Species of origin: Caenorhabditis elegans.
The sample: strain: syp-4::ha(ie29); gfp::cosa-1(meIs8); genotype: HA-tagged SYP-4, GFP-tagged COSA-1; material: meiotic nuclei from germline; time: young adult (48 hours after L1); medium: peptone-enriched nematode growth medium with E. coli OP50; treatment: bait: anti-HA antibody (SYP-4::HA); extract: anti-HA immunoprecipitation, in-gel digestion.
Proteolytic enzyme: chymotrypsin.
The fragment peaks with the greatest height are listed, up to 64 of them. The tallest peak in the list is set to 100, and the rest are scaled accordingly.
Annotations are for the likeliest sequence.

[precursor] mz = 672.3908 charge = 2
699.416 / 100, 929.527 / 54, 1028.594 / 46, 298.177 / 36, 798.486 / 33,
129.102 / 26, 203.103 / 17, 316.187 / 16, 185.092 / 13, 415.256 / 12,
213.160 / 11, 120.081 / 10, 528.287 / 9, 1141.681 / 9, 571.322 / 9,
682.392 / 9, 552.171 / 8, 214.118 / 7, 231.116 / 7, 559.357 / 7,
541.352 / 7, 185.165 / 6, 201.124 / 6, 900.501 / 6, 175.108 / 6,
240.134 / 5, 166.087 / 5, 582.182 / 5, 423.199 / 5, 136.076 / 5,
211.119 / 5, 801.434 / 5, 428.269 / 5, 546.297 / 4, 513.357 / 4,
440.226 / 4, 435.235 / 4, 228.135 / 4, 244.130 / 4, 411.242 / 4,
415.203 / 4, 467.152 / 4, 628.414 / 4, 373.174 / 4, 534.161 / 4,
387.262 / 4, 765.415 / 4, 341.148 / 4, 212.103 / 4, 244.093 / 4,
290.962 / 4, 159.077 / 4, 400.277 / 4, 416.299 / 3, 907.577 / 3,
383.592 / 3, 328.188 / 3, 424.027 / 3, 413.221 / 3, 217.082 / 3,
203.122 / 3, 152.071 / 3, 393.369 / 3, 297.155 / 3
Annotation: y(1)-H2O at 129.102; a(2) at 175.108; b(2)-H2O at 185.092; internal IV-CO at 185.165; b(2) at 203.103; internal VM-CO at 203.122; internal IV at 213.160; internal VM at 231.116; b(3)-H2O at 298.177; b(3) at 316.187; a(4) at 387.262; b(4) at 415.256; y(3) at 416.299; internal PGER at 440.226; b(5)-H2O at 528.287; b(5) at 546.297; y(6)-NH3 at 682.392; y(6) at 699.416; y(7) at 798.486; y(8) at 929.527; y(9) at 1028.594; y(10) at 1141.681
Top hit: TTIVMVPGERIK
Reliability: confident
Precursor mass error: +2.1 ppm
Protein match: Protein dif-1 (dif-1, Q27257)
Residues: 118-129
Organism: Caenorhabditis elegans
Precursor neutral mass: 1342.767 Da
Stretches of unproven order: P7-E9, R10-K12